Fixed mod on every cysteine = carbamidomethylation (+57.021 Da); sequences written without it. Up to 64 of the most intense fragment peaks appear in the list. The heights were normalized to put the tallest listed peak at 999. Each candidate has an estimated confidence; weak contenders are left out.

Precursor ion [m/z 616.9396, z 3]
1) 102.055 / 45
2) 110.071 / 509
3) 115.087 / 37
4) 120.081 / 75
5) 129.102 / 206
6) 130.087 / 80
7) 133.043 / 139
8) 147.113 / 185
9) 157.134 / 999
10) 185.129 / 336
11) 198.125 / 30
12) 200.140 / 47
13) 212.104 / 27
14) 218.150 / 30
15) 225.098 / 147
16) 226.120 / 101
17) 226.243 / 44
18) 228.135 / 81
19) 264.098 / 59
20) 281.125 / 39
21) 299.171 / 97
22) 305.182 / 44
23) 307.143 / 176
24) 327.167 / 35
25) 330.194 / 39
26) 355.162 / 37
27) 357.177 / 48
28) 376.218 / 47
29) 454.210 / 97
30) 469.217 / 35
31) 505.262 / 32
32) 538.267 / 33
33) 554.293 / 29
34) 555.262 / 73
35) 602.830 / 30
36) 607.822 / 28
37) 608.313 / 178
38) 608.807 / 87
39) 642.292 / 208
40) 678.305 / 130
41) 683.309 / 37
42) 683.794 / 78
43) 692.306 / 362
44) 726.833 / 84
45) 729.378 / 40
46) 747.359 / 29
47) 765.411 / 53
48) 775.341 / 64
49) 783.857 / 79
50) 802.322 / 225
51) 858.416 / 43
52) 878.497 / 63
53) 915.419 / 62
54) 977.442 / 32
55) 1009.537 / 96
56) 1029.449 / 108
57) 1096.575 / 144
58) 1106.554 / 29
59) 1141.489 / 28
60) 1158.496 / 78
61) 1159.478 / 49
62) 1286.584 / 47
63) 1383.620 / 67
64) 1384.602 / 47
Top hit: AINPS(ph)KENLCSTFCK
ID confidence: 99%
Modifications: phosphorylation on S5 | Formula: C74H122N21O28PS2 | Monoisotopic mass: 1847.7947 Da | Explained intensity: 55% | Organism: Bos taurus | Order not shown by the fragments: A1-I2, P4-S5, N8-L9
Fragment ions:
157.134  a2+
185.129  b2+
802.322  y6+
642.292  y5+
129.102  y1-H2O+
147.113  y1+
307.143  y2+
133.043  imm C(cam)
678.305  y11-H3PO4++
1029.449  y8+
454.210  y3+
299.171  b3+
726.833  y12-H3PO4++
228.135  internal IN
130.087  y1-NH3+
783.857  y13-H3PO4++
1158.496  y9+
120.081  imm F
555.262  y4+
357.177  internal ENL
200.140  internal IN-CO
1286.584  y10+
102.055  imm E
212.104  internal NP

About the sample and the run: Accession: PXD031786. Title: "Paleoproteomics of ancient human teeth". Origin (species): Homo sapiens. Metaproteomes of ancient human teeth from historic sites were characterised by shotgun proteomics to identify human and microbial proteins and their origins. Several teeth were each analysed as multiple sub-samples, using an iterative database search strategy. The digest was prepared with trypsin. Data acquired on Orbitrap Exploris 480.